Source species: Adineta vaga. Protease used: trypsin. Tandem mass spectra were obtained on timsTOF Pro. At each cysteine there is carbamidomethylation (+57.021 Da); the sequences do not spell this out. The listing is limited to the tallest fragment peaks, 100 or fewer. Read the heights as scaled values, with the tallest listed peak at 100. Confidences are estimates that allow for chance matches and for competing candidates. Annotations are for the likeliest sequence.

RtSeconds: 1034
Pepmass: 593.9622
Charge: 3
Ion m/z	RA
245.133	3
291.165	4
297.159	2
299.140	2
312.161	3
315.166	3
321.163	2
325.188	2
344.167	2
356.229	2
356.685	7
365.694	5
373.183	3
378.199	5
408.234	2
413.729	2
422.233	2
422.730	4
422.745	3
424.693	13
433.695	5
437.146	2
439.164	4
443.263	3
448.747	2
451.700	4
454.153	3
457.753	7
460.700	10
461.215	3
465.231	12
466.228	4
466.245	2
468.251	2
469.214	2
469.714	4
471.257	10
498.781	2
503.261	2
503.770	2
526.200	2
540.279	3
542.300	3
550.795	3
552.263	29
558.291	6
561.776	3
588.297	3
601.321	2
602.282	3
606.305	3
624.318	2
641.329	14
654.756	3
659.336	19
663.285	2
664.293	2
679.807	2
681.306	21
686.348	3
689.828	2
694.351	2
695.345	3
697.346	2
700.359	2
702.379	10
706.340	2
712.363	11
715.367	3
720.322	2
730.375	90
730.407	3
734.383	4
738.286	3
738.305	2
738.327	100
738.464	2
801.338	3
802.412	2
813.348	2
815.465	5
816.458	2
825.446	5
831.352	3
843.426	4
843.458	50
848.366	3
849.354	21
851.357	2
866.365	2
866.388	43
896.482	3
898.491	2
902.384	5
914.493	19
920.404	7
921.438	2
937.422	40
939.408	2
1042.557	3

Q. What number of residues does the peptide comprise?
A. 19 residues long.

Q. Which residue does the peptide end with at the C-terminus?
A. That is lysine (K).

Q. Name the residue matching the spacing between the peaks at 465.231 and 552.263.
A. The two peaks differ by 87.032; this matches serine (S), residue mass 87.032.

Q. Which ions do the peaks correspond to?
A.
291.165,y3
378.199,y4
465.231,y5
552.263,y6
681.306,y7
738.327,y8
866.388,y9
433.695,y9^2+
937.422,y10
469.214,y10^2+
315.166,b3
471.257,b5
558.291,b6
659.336,b7
730.375,b8
365.694,b8^2+
843.458,b9
422.233,b9^2+
914.493,b10
457.753,b10^2+
1042.557,b11
720.322,y8-H2O
848.366,y9-H2O
849.354,y9-NH3
424.693,y9-H2O^2+
920.404,y10-NH3
460.700,y10-NH3^2+
297.159,b3-H2O
540.279,b6-H2O
641.329,b7-H2O
321.163,b7-H2O^2+
712.363,b8-H2O
356.685,b8-H2O^2+
825.446,b9-H2O
896.482,b10-H2O
448.747,b10-H2O^2+
606.305,b13-NH3^2+
443.263,a5
702.379,a8
815.465,a9

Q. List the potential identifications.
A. KGEGVSTAIAQGESSSGSK
Posterior probability: 99%
Alternative assignments: none close

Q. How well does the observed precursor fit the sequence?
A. By calculation the m/z is 593.9622, which means an error of +0.1 ppm.

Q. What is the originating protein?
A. Histone H2A (H2Abd2, B5LNG1), residues 122 to 140.